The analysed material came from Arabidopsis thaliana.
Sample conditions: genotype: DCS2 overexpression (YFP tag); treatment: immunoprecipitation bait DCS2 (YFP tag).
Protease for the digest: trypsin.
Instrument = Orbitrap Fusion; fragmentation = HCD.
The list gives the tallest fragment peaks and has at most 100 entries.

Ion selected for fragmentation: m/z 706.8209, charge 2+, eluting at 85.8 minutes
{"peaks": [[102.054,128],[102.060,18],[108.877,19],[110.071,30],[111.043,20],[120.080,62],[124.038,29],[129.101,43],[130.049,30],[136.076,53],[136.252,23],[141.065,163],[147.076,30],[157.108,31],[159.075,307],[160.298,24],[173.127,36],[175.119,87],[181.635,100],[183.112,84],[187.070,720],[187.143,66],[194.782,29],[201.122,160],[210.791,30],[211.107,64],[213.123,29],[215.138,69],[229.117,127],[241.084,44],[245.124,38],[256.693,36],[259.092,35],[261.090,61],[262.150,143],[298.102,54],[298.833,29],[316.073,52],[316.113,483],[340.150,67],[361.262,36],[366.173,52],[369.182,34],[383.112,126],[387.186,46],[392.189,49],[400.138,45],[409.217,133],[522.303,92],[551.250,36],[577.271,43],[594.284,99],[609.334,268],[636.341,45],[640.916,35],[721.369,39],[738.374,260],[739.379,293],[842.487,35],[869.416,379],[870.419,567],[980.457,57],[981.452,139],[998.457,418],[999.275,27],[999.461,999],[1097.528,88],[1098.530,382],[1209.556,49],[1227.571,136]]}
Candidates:
#1 GEEVEMESLFSR (0.99)
Elemental formula: C59H93N15O23S
Theoretical neutral mass: 1411.6289 Da
Backbone bonds with an ion: 10 of 11
Neutral mass: 1411.627 Da
What each peak is:
m/z 102.054: imm(E)
m/z 120.080: imm(F)
m/z 157.108: y(1)-H2O
m/z 159.075: a(2)
m/z 173.127: internal SL-CO
m/z 175.119: y(1)
m/z 183.112: internal SL-H2O
m/z 187.070: b(2)
m/z 201.122: internal SL
m/z 211.107: internal EV-H2O
m/z 229.117: internal EV
m/z 241.084: internal EE-H2O
m/z 245.124: y(2)-NH3
m/z 259.092: internal EE
m/z 261.090: internal EM
m/z 262.150: y(2)
m/z 298.102: b(3)-H2O
m/z 316.113: b(3)
m/z 392.189: y(3)-NH3
m/z 409.217: y(3)
m/z 522.303: y(4)
m/z 609.334: y(5)
m/z 738.374: y(6)
m/z 869.416: y(7)
m/z 980.457: y(8)-H2O
m/z 998.457: y(8)
m/z 1097.528: y(9)